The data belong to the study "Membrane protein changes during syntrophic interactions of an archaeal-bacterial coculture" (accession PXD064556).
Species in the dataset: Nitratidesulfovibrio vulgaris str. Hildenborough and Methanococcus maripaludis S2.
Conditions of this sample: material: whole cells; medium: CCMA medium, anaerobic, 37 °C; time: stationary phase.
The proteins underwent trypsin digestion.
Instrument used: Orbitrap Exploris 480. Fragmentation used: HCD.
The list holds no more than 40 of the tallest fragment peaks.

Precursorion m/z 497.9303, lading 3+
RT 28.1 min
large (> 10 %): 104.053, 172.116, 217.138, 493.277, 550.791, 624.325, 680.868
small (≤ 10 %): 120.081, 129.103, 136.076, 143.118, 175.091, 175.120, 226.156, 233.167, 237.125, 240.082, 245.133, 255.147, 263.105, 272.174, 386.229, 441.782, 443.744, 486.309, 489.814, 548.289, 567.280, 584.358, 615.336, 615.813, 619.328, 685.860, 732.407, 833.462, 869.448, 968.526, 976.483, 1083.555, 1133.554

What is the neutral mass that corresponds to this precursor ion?
1490.769 Da, i.e. (m/z − 1.00728) × 3.

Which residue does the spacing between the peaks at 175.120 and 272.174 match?
The spacing of 97.054 matches proline (P), whose residue mass is 97.053.

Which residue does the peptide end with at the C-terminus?
Residue: arginine (R).

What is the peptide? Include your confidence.
MIFDVDRETLPR (near certain)

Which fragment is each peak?
mz,ion
175.12,y(1)+
272.17,y(2)+
486.31,y(4)+
386.23,y(6)++
443.74,y(7)++
493.28,y(8)++
550.79,y(9)++
624.33,y(10)++
680.87,y(11)++
245.13,b(2)+
255.15,y(2)-NH3+
869.45,y(7)-NH3+
968.53,y(8)-NH3+
1083.56,y(9)-NH3+
615.81,y(10)-NH3++
217.14,a(2)+
263.11,int FD
104.05,Imm-M
120.08,Imm-F

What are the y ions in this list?
y1, y2, y4, y6, y7, y8, y9, y10 and y11.

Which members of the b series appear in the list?
b2.

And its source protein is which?
Phenylacetate-coenzyme A ligase (paaK-2, Q72BM0, Nitratidesulfovibrio vulgaris), residues 1 to 12.

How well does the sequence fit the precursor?
The deviation from the calculated m/z of 497.9257 is +9.3 ppm.